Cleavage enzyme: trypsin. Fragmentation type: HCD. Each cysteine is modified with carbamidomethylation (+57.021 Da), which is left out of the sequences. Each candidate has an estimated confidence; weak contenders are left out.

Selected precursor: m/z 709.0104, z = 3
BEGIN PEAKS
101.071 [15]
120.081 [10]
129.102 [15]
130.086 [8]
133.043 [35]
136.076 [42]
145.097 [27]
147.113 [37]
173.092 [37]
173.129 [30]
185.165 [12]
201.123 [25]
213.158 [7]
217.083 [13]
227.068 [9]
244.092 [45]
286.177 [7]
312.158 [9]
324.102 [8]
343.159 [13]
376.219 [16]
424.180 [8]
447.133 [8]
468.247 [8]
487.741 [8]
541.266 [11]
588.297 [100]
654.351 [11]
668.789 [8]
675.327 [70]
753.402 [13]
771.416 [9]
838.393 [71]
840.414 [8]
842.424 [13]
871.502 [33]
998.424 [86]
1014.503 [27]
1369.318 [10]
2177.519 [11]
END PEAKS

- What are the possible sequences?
    TAIGN[+0.9840]TLVQDICYSPDTQK	near certain, 98%

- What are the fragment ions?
  Q immonium at 101.071 | y1-H2O at 129.102 | y1-NH3 at 130.086 | C(cam) immonium at 133.043 | Y immonium at 136.076 | a2 at 145.097 | y1 at 147.113 | b2 at 173.092 | internal-LV-CO at 185.165 | internal-LV at 213.158 | internal-N[+0.9840]T at 217.083 | internal-QD at 244.092 | b3 at 286.177 | internal-CY at 324.102 | internal-VQD at 343.159 | y3 at 376.219 | b6-H2O at 541.266 | y5 at 588.297 | b7-H2O at 654.351 | y11-H2O^2 at 668.789 | y6 at 675.327 | b8 at 771.416 | y7 at 838.393 | y8 at 998.424 | b10 at 1014.503

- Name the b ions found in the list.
  b2, b3, b8 and b10.

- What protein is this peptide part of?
  Phenazine biosynthesis-like domain-containing protein (PBLD, P30039), residues 142 to 160.

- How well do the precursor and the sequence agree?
  The error is +2.3 ppm relative to the theoretical m/z of 709.0088.

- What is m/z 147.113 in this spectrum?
  Assignment for m/z 147.113: y1, i.e. the last residue (K), charge 1+.